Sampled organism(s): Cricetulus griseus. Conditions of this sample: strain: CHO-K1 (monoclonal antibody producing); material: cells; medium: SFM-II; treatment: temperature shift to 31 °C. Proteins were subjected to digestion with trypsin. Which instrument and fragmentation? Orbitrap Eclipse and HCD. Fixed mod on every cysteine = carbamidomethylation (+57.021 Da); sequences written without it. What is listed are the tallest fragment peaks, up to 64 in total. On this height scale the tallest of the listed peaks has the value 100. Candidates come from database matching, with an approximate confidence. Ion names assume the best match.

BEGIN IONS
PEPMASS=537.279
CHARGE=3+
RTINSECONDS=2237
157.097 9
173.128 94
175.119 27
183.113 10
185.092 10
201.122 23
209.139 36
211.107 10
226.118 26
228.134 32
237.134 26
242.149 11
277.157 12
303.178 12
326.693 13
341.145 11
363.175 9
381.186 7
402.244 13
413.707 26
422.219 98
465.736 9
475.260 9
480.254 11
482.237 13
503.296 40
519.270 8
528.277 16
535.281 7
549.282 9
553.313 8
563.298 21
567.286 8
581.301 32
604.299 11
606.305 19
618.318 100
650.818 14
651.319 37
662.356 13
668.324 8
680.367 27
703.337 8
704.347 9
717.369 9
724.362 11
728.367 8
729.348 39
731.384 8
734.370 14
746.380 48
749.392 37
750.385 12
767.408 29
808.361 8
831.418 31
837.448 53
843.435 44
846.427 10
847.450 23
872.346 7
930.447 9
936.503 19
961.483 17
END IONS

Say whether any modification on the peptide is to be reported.
The answer is no.

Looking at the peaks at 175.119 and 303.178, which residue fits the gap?
The peaks are 128.059 apart, matching glutamine (Q) with residue mass 128.059.

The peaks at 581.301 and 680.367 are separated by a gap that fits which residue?
The residue mass of valine (V) is 99.068, which matches the gap of 99.066.

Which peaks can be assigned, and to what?
157.10 VG internal
173.13 a2+
175.12 y1+
183.11 b2-H2O+
185.09 SP internal
201.12 b2+
226.12 PQ internal
228.13 VQ internal
303.18 y2+
341.15 PQD internal
381.19 VGHS internal
402.24 y3+
413.71 y7-NH3++
422.22 y7++
465.74 y8++
482.24 b5+
503.30 y4+
563.30 b6-H2O+
581.30 b6+
618.32 y5+
662.36 b7-H2O+
668.32 y12-NH3++
680.37 b7+
728.37 y6-H2O+
729.35 y6-NH3+
746.38 y6+
749.39 b8-H2O+
767.41 b8+
843.44 y7+
930.45 y8+

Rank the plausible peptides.
* TVGHSVVSPQDTVQR | 0.99

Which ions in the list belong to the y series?
y1, y2, y3, y4, y5, y6, y7 and y8.

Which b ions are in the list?
b2, b5, b6, b7 and b8.

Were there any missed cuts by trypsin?
None.

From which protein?
Phosphomannomutase (Pmm1, A0A8C2QML2), residues 235 to 249 (not unique: other genes encoding it, 1).